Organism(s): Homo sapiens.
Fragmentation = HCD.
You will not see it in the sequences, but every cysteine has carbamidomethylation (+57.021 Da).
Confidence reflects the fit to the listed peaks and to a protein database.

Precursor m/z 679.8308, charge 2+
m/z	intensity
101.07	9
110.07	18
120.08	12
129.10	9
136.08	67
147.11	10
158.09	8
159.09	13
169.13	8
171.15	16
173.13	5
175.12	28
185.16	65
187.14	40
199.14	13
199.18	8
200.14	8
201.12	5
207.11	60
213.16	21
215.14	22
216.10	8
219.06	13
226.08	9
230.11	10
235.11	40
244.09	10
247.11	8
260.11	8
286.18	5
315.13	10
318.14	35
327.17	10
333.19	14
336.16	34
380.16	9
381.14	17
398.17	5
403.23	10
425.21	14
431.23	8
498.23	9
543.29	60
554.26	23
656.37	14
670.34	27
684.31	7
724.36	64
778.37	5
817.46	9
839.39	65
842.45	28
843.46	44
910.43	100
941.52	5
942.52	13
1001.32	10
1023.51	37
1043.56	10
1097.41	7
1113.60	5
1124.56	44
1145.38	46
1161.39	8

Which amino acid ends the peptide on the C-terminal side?
It is arginine (R).

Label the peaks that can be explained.
175.12 y_1 +R, 425.21 y_3 +YS, 554.26 y_4 +E, 724.36 y_6 +GL, 839.39 y_7 +D, 910.43 y_8 +A, 1023.51 y_9 +L, 1124.56 y_10 +T, 235.11 b_2 +AY, 336.16 b_3 +T, 158.09 y_1-17, 318.14 b_3-18, 431.23 b_4-18, 207.11 a_2, 187.14 TL-28 internal, 215.14 TL internal, 244.09 ADG internal, 286.18 TLA internal, 136.08 imm Y

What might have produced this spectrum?
AYTLADGLEYSR
How sure: 99%

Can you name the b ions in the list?
b2 and b3.

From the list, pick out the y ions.
y1, y3, y4, y6, y7, y8, y9 and y10.

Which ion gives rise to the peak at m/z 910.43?
The peak at m/z 910.43 is y_8: the last 8 residues (ADGLEYSR), charge 1+.

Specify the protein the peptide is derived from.
Methylmalonyl-CoA mutase, mitochondrial (MMUT, P22033), residues 278 to 289.